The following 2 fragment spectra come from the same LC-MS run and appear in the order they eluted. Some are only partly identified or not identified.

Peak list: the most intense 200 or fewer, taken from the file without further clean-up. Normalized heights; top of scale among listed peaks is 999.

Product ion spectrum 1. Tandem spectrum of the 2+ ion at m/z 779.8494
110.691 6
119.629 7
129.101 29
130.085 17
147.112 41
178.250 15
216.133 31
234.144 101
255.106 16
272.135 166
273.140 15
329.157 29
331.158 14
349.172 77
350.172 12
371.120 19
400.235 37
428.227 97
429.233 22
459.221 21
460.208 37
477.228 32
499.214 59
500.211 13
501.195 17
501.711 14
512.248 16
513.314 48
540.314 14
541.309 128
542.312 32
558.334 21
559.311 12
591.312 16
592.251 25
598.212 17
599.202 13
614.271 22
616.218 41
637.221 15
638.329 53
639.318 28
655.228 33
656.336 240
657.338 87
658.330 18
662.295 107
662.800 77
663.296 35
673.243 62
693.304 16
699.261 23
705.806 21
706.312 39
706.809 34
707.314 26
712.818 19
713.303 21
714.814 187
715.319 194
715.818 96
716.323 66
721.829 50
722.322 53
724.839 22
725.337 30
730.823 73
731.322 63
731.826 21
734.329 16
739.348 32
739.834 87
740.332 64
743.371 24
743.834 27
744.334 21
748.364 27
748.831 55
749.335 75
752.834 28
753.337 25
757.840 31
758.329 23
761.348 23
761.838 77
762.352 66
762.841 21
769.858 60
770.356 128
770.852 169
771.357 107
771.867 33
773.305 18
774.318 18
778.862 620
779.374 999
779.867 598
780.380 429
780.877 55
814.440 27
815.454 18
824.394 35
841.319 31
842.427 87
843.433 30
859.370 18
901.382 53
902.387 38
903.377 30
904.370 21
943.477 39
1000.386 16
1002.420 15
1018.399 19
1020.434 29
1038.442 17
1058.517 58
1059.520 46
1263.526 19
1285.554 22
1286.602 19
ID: RDGVLDSVTDQDSK plus an aluminium ion in place of three protons (+23.958 Da), site not determined
Assignment confidence: fairly high
Lower-ranked matches: none
Observed mass: 1557.684 Da
Ion assignments: {"147.112": "y1", "234.144": "y2", "501.195": "y4", "616.218": "y5", "903.377": "y8", "1018.399": "y9", "272.135": "b2", "329.157": "b3", "428.227": "b4", "541.309": "b5", "656.336": "b6", "743.371": "b7", "842.427": "b8", "943.477": "b9", "1058.517": "b10", "129.101": "y1-H2O", "130.085": "y1-NH3", "216.133": "y2-H2O", "598.212": "y5-H2O", "699.261": "y6-H2O", "1000.386": "y9-H2O", "255.106": "b2-NH3", "638.329": "b6-H2O", "639.318": "b6-NH3", "513.314": "a5", "814.440": "a8", "770.852": "precursor-H2O 2+", "273.140": "b2 M+1", "429.233": "b4 M+1", "542.312": "b5 M+1", "657.338": "b6 M+1", "771.357": "precursor-H2O 2+ M+1", "843.433": "b8 M+1", "1059.520": "b10 M+1"}

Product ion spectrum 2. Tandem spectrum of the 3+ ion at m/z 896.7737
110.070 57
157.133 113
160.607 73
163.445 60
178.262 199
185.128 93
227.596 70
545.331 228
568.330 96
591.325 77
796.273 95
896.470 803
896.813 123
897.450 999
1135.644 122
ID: ALIEDNSEHDQYHPSGHVIPSLTK via the M+1 peak
Assignment confidence: low
Lower-ranked matches: none
Observed mass: 2687.299 Da (M+1 peak)
Ion assignments: {"545.331": "y5", "1135.644": "y11", "568.330": "y11 2+", "185.128": "b2", "157.133": "a2", "591.325": "int. PSGHVI", "110.070": "imm H"}

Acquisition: Sample conditions: organism: Saccharomyces cerevisiae. Cleavage enzyme: trypsin. How were the ions fragmented? By HCD.